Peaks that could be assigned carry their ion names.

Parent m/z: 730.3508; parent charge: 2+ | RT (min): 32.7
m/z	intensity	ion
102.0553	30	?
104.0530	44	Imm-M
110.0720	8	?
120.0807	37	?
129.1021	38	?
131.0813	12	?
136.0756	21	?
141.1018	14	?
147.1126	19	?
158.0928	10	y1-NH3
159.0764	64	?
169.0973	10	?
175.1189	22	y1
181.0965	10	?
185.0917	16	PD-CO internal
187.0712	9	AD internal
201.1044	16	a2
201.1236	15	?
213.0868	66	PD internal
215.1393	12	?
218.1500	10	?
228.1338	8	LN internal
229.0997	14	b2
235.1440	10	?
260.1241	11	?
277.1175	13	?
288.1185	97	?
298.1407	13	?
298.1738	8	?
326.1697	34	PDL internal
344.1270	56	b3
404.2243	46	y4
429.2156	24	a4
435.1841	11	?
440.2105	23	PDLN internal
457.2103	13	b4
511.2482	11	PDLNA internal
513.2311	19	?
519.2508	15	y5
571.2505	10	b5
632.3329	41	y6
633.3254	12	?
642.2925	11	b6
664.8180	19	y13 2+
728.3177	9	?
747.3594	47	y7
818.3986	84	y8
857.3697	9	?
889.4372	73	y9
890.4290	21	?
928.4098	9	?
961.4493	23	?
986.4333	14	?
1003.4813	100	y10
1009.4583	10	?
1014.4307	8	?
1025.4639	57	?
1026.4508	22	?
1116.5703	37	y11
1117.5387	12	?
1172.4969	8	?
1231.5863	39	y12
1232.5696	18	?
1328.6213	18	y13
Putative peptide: MPDLNAADIDSAAR, probability 90%
Theoretical neutral mass: 1458.6773 Da | Mass error: +6.7 ppm | Share of listed intensity explained: 56% | Cleavages seen: 11 of 13 | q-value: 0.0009 | Protein match: Large ribosomal subunit protein uL11 (rplK, E6MHT1) | Residues: 113-126 | Precursor neutral mass: 1458.687 Da
Another precursor seems to contribute: TGEFPAEM[Oxidation]YEAAK, charge 2, m/z 730.33; its peaks: y1 147.1126, b2 159.0764, y2 218.1500, b3 288.1185, b4 435.1841, y7 857.3697, y8 928.4098, y9 1025.4639

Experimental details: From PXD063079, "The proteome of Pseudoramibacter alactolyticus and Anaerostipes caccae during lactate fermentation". The study covers Anaerostipes caccae and Pseudoramibacter alactolyticus. Conditions of this sample: material: cells; time: mid-exponential phase. The protein sample was treated with trypsin for digestion. The peptide ions were fragmented by HCD; the mass spectrometer was Q Exactive.